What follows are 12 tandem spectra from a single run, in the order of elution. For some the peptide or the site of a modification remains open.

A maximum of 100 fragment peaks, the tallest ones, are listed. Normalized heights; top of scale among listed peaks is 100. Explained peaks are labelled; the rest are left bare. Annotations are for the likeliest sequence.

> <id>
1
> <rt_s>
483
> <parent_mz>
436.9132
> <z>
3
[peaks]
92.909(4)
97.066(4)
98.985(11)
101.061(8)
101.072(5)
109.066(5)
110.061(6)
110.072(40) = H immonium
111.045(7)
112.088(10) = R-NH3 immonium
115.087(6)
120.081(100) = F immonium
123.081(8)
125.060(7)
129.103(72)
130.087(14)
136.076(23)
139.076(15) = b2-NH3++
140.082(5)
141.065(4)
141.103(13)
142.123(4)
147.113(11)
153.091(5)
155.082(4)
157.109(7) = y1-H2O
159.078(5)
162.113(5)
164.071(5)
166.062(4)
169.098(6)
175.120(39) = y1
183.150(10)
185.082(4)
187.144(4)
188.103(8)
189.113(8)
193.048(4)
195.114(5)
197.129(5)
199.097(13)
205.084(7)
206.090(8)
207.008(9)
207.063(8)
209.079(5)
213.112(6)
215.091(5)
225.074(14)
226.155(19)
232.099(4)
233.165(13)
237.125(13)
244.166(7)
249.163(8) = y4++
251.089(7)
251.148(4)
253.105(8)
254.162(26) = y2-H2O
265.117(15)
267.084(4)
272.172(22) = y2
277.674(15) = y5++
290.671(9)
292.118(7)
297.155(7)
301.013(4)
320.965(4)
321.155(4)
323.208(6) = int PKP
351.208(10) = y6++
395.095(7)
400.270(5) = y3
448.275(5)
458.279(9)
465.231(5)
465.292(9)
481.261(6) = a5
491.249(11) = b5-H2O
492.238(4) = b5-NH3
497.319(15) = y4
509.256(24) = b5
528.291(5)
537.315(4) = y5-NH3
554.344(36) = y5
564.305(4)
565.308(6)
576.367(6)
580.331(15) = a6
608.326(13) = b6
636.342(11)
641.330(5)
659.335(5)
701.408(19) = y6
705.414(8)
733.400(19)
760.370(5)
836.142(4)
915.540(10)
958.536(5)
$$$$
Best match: RHGGTVFGPKPR [high, 99%]
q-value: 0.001; Taxon: Nitrospira moscoviensis; Residues whose order the peaks leave open: R1-T5

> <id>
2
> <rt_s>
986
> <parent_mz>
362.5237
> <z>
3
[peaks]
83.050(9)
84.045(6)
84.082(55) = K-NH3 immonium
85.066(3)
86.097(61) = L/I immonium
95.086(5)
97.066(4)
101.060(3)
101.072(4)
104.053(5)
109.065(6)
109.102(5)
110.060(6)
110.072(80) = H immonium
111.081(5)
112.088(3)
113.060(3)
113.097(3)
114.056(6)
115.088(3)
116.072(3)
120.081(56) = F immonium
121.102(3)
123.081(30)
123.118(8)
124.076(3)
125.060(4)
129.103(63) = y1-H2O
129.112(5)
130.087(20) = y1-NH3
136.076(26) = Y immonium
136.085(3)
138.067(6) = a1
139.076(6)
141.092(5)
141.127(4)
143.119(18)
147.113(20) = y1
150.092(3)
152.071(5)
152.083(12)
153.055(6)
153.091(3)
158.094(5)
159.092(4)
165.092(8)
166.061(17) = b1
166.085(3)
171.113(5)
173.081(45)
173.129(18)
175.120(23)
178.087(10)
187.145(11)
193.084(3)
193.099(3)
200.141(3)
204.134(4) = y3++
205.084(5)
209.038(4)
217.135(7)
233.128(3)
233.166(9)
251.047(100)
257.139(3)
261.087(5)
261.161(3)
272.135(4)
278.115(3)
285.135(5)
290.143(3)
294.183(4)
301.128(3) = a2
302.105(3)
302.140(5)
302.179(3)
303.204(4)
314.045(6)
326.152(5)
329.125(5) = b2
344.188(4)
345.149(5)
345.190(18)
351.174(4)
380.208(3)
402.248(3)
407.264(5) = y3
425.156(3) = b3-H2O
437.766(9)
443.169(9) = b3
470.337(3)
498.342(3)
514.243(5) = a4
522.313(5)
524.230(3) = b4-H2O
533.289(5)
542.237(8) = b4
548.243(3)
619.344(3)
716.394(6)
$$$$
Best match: (+27.99)-HYNVHFIK [very low, 30%]

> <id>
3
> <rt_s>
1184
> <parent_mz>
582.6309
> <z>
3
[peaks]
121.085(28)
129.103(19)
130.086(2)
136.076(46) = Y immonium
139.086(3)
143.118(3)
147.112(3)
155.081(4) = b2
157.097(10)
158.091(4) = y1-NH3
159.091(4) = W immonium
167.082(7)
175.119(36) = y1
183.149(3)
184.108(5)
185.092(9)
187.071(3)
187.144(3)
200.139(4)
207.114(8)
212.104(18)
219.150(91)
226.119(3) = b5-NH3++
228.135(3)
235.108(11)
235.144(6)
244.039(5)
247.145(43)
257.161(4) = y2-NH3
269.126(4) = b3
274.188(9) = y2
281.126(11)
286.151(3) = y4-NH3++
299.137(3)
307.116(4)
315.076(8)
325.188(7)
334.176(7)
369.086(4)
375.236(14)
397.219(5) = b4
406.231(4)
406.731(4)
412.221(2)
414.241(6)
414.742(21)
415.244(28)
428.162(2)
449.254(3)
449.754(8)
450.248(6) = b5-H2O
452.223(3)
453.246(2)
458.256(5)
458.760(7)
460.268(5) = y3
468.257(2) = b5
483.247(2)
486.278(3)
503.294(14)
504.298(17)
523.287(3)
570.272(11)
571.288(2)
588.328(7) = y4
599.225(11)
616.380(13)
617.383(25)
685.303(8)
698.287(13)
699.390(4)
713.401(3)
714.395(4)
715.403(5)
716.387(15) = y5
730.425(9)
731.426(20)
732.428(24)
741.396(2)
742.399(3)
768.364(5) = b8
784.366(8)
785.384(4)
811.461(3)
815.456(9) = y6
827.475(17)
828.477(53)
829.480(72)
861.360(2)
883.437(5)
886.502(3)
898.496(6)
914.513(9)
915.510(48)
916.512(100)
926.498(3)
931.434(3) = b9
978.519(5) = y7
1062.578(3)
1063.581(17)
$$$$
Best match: PGNKANDAYVQQWVR [high, 99%]
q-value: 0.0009; Taxon: Nitrospira moscoviensis; Residues whose order the peaks leave open: P1-G2, N6-A8

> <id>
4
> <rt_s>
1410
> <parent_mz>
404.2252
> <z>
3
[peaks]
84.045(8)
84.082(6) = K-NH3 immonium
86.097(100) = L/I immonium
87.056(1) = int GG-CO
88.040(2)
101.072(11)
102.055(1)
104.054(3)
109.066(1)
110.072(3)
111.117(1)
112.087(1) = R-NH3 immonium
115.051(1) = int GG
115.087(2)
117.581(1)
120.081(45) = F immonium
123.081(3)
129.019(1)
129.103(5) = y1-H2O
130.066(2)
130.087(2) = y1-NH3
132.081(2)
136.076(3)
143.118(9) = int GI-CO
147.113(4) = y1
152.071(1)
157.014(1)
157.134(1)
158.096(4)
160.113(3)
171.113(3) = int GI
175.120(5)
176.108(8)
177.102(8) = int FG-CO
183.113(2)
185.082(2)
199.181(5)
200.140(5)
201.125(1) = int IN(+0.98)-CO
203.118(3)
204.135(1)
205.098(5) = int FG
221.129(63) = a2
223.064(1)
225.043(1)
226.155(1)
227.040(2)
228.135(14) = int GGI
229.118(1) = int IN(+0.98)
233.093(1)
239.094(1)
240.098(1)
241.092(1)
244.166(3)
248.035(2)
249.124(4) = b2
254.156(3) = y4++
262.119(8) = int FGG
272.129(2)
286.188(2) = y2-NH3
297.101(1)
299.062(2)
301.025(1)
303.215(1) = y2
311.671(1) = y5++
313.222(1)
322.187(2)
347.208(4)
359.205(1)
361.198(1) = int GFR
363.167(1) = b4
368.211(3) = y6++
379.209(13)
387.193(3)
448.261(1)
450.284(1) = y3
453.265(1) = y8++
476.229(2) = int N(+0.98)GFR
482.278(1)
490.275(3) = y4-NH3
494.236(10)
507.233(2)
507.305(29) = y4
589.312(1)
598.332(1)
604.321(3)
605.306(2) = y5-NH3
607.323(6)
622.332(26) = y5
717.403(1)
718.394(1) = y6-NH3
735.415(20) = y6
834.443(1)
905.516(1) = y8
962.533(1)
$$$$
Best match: TFGGIIN(+0.98)GFRK [high, 99%]
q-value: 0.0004; Taxon: Nitrospira moscoviensis; Residues whose order the peaks leave open: T1-F2

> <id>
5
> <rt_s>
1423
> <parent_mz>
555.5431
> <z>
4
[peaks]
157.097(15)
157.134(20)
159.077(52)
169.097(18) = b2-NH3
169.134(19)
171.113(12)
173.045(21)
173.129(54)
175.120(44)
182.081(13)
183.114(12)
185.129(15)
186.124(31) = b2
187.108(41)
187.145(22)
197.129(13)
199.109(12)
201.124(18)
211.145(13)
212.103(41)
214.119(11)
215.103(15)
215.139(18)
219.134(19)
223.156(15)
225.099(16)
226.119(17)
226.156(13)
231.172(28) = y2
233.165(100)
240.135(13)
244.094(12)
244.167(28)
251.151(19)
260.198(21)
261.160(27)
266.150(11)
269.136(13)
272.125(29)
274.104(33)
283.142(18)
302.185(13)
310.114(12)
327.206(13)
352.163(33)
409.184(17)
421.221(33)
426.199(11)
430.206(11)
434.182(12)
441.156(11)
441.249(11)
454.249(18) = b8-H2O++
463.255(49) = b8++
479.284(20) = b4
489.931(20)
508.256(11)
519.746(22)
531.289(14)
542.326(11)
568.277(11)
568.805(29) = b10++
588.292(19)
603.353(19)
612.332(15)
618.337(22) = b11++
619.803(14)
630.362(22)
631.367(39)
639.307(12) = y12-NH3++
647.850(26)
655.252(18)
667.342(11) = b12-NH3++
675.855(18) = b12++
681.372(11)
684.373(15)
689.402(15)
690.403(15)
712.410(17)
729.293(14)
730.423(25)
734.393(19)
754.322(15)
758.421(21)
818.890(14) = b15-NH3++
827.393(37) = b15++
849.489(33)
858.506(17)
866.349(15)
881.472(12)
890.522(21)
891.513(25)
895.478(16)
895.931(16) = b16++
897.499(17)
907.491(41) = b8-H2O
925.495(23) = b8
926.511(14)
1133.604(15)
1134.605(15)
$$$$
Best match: GKHRPTFTPNVDMGDHVVIV [fairly high, 90%]
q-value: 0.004; Taxon: Nitrospira moscoviensis; Residues whose order the peaks leave open: G1-K2, H3-R4, P5-T8, P9-N10, M13-D15, I19-V20

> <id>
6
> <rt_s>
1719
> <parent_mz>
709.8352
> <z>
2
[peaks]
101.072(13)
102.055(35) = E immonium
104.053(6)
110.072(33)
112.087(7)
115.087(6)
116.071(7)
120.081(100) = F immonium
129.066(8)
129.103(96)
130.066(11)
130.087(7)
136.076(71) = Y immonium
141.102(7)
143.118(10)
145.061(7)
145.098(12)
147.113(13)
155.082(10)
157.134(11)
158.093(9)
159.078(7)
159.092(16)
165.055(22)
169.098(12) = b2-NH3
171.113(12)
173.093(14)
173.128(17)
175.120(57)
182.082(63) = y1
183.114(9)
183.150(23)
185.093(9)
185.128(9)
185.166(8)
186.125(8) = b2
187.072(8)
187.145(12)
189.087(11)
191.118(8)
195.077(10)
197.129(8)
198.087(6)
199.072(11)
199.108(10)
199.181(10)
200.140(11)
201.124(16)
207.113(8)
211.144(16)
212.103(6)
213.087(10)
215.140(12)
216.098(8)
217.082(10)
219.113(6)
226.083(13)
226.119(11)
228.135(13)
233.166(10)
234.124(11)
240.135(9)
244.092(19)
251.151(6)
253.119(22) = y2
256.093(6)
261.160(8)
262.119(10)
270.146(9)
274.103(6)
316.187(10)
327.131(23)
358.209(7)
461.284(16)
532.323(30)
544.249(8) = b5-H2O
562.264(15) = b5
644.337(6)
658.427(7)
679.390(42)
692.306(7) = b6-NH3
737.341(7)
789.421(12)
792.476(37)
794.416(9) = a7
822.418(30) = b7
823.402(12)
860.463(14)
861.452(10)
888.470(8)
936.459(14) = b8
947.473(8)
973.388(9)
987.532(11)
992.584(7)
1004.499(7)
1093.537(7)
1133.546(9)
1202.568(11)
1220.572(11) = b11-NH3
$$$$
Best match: KGNFDFINETAY [high, 99%]
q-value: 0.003; Taxon: Nitrospira moscoviensis; Residues whose order the peaks leave open: K1-G2, N3-D5, F6-I7, E9-T10

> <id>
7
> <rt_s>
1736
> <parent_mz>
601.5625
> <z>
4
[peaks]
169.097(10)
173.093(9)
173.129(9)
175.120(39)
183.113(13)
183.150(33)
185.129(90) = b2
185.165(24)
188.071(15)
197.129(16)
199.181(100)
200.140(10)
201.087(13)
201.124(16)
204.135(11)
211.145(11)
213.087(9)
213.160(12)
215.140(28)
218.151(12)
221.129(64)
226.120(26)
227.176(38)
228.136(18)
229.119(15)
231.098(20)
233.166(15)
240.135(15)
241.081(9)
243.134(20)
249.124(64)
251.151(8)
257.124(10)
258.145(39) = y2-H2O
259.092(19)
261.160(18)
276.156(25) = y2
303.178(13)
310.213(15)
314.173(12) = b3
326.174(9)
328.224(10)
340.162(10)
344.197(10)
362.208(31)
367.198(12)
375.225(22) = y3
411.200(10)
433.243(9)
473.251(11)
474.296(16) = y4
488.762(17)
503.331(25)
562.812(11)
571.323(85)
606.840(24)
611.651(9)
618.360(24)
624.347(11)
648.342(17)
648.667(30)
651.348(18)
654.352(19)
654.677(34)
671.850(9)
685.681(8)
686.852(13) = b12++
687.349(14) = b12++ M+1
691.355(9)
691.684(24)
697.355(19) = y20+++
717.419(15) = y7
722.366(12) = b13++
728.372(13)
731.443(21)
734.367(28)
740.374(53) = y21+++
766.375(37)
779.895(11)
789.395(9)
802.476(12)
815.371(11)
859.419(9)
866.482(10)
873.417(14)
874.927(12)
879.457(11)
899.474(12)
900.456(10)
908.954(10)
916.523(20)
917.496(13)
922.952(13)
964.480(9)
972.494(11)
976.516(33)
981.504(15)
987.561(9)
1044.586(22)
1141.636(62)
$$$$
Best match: ALEEPIRQIVANAGGEGSVVVEK + a calcium ion in place of two protons (+37.947 Da) (site open) [low, 40%]

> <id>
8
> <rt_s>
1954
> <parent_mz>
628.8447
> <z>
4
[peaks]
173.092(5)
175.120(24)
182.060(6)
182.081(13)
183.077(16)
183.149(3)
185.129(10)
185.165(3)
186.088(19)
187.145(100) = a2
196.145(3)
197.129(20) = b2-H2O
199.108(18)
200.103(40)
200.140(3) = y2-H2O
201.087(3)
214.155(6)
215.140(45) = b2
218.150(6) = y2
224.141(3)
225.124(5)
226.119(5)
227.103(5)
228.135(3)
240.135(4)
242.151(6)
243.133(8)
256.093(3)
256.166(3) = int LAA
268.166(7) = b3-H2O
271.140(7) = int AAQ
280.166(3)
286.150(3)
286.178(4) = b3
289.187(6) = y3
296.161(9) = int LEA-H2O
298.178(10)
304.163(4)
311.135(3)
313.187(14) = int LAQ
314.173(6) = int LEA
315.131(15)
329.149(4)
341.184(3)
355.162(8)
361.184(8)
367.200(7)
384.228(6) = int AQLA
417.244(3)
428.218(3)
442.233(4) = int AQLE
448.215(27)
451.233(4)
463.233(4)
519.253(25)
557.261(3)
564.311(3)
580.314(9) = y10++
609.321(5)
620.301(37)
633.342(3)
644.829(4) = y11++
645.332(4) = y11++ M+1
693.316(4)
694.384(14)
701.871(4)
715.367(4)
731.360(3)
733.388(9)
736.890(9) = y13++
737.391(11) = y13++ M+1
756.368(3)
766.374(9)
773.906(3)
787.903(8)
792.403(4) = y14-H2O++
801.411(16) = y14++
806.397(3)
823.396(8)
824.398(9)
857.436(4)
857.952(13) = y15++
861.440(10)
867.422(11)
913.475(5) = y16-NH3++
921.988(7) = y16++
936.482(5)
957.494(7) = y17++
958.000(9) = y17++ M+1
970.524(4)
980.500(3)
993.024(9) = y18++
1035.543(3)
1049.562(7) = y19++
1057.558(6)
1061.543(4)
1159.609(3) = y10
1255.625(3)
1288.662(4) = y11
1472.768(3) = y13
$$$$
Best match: TLAQLAAQLEAIEKQRAEEEAAK at M+1 [high, 99%]
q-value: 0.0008; Taxon: Nitrospira moscoviensis; Residues whose order the peaks leave open: T1-L2, A11-I12, K14-E20, A22-K23

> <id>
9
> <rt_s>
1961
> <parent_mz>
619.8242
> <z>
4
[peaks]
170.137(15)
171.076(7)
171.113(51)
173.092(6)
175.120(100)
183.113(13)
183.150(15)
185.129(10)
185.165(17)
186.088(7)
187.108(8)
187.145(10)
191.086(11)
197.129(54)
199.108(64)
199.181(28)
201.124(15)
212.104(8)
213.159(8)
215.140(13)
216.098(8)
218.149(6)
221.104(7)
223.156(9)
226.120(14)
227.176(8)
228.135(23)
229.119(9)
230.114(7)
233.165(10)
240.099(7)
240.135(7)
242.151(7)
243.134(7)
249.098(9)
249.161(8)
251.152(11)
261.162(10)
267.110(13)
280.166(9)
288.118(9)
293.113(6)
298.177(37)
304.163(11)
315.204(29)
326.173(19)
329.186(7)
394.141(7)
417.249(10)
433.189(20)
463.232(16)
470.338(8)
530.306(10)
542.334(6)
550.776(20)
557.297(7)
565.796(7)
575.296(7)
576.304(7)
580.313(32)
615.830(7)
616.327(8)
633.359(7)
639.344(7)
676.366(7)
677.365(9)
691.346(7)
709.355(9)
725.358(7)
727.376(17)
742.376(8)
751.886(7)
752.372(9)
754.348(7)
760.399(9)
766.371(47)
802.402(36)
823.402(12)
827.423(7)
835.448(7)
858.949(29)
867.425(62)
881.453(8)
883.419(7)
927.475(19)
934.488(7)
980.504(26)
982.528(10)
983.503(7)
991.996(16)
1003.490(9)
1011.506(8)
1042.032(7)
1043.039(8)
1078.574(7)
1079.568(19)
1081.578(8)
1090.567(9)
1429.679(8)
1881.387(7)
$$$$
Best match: unassigned

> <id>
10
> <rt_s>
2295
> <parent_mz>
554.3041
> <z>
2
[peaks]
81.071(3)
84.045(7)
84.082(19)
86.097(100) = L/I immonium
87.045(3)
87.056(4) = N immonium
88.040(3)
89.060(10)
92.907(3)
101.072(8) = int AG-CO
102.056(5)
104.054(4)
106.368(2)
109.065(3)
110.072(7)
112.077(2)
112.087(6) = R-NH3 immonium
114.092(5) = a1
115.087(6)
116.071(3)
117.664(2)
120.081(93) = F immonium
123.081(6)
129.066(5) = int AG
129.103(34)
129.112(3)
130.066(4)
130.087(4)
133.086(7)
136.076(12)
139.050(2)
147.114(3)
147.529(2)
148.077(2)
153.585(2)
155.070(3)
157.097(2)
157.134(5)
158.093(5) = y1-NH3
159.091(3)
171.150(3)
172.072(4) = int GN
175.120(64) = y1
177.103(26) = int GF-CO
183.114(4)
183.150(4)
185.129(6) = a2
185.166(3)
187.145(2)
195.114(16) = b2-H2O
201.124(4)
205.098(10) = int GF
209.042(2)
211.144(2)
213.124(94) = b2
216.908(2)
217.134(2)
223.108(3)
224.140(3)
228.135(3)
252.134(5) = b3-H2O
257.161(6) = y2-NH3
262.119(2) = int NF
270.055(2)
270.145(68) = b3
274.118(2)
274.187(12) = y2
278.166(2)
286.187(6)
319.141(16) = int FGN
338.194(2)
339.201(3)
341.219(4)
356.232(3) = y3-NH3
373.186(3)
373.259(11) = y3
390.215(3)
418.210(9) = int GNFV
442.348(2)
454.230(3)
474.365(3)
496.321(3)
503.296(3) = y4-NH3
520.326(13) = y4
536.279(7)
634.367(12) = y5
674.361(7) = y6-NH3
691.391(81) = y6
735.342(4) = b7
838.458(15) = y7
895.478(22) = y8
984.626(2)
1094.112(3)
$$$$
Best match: (+27.99)-IAGFGNFVVR [fairly high, 85%]
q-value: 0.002; Taxon: Nitrospira moscoviensis; Residues whose order the peaks leave open: I1-A2

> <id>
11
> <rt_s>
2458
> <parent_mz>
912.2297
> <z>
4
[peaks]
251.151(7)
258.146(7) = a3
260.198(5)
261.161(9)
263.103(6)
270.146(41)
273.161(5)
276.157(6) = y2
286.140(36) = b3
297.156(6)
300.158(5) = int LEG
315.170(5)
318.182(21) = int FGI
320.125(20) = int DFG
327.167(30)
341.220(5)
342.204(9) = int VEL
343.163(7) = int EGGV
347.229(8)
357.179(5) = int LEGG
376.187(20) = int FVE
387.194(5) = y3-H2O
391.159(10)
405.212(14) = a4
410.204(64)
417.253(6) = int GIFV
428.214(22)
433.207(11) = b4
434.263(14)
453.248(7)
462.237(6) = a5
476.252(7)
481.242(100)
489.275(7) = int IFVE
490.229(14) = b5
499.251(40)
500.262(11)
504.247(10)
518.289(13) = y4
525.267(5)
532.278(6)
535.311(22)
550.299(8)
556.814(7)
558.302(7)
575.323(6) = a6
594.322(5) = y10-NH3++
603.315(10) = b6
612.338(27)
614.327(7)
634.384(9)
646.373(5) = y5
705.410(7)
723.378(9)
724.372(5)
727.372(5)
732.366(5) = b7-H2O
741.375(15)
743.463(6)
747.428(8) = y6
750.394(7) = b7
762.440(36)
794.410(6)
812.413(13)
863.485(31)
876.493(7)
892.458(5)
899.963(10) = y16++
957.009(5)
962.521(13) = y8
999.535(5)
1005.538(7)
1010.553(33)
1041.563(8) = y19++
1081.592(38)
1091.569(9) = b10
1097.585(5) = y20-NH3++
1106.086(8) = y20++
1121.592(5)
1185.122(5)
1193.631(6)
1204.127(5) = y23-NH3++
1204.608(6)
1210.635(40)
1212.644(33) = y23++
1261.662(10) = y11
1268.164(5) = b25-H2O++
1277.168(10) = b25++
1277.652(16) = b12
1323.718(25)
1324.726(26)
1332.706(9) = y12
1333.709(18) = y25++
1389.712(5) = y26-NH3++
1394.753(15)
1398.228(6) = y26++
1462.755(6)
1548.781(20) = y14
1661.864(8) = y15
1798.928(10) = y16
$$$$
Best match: VADFGIFVELEGGVEGLIHISEAGLESQTKLEEK at M+2 [high, 99%]
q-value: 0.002; Taxon: Nitrospira moscoviensis; Residues whose order the peaks leave open: V1-D3, G13-V14, G16-I18, S21-E22, G24-L25, S27-Q28, L31-E32, E33-K34

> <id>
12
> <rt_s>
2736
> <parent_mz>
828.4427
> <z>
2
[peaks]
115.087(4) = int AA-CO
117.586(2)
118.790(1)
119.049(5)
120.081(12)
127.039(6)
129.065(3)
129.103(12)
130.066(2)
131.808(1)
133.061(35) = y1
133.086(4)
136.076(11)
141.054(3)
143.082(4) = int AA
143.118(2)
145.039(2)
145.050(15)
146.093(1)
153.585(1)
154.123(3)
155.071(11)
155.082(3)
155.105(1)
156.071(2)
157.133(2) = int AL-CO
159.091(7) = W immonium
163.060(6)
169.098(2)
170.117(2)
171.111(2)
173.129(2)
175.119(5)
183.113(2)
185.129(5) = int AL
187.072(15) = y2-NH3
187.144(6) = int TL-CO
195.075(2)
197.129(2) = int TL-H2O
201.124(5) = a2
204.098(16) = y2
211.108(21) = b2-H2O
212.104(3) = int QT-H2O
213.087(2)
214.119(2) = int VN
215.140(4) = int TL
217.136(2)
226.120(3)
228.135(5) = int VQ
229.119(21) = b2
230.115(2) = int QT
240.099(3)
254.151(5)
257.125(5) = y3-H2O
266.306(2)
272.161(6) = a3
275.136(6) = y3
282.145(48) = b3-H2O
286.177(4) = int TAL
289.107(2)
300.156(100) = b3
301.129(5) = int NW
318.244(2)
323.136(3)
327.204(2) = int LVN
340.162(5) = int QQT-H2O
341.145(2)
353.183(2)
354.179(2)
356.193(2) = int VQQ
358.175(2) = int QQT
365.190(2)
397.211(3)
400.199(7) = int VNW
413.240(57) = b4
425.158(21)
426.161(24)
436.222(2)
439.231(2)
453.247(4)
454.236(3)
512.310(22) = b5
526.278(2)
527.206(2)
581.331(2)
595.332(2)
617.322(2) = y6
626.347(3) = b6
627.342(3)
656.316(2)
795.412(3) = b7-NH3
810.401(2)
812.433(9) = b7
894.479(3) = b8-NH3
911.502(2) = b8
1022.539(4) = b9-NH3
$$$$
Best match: (+27.99)-VTALVNWVQQTLAAN [fairly high, 90%]
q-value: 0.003; Taxon: Bos taurus; Residues whose order the peaks leave open: V1-T2, Q10-L12

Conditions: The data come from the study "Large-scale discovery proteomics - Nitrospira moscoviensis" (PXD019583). Sample from Nitrospira moscoviensis. Sample details: strain: M-1; genome: NZ_CP011801.1; material: cells; medium: NOB mineral salts medium with nitrite; setting: membrane bioreactor, steady state; extract: membrane protein fraction (DDM solubilised). Protease used: trypsin. These spectra were measured on Q Exactive.